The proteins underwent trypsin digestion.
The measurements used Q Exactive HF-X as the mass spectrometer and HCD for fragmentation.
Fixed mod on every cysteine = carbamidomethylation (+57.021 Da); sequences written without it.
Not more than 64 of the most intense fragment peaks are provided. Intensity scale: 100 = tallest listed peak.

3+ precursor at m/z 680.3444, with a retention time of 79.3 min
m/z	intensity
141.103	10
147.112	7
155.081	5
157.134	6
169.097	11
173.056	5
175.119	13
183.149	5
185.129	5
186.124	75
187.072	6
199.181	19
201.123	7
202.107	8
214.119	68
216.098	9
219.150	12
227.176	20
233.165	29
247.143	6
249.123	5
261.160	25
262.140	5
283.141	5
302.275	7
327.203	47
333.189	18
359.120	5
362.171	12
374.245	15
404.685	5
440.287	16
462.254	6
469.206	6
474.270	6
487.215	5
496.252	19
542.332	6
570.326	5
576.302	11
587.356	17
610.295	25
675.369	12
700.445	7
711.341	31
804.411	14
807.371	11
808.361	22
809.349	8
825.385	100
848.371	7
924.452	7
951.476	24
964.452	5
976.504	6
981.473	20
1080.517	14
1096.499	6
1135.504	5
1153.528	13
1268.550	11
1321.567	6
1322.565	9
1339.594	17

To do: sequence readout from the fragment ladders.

The precursor has m/z 680.3444 and charge 3+, which gives a neutral mass of 2038.011 Da.

Beginning at water plus a proton (19.018), read the y ions from the C-terminus:
y1 175.119: +156.101 = R
y3 333.189: +158.070 = tentatively A + S, or G + T, order unknown
y4 496.252: +163.063 = Y
y5 610.295: +114.043 = N
y6 711.341: +101.046 = T
y7 825.385: +114.044 = N
y8 924.452: +99.067 = V
y9 981.473: +57.021 = G
y10 1096.499: +115.026 = tentatively D
y11 1153.528: +57.029 = G
y12 1268.550: +115.022 = D
y13 1339.594: +71.044 = A
Delta mass, final y ion to intact peptide (MH+): 699.42 = a gap, left open

The b-ion series, read from the N-terminus, with a start of 1.007 (one proton):
b2 214.119: +213.112 = tentatively G + R, or N + V, order unknown
b3 327.203: +113.084 = L/I
b4 440.287: +113.084 = L/I
b5 587.356: +147.069 = F
b6 700.445: +113.089 = L/I

These singly charged ions give only part of the sequence: {213.112}LLFLADG{115.026}GVNTNY{158.070}R. Leu and Ile weigh the same, so both are written L.

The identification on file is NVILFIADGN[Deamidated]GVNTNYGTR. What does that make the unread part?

Gap 213.112 -> NV (213.111)
Gap 115.026 -> N[Deamidated] (115.027)
Gap 158.070 -> GT (158.069)
The whole peptide comes to 2038.012 Da, against 2038.011 measured.

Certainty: almost certain, 98%
Peak assignments:
157.134: internal IA-CO
173.056: internal DG
175.119: y1
185.129: internal IA
186.124: a2
187.072: internal AD
199.181: internal IL-CO
214.119: b2
216.098: internal NT
227.176: internal IL
233.165: internal LF-CO
261.160: internal LF
327.203: b3
333.189: y3
359.120: internal ADGN[Deamidated]
374.245: internal ILF
404.685: y7-NH3 2+
440.287: b4
496.252: y4
570.326: b5-NH3
587.356: b5
610.295: y5
700.445: b6
711.341: y6
807.371: y7-H2O
808.361: y7-NH3
825.385: y7
924.452: y8
964.452: y9-NH3
981.473: y9
1096.499: y10
1135.504: y11-H2O
1153.528: y11
1268.550: y12
1321.567: y13-H2O
1322.565: y13-NH3
1339.594: y13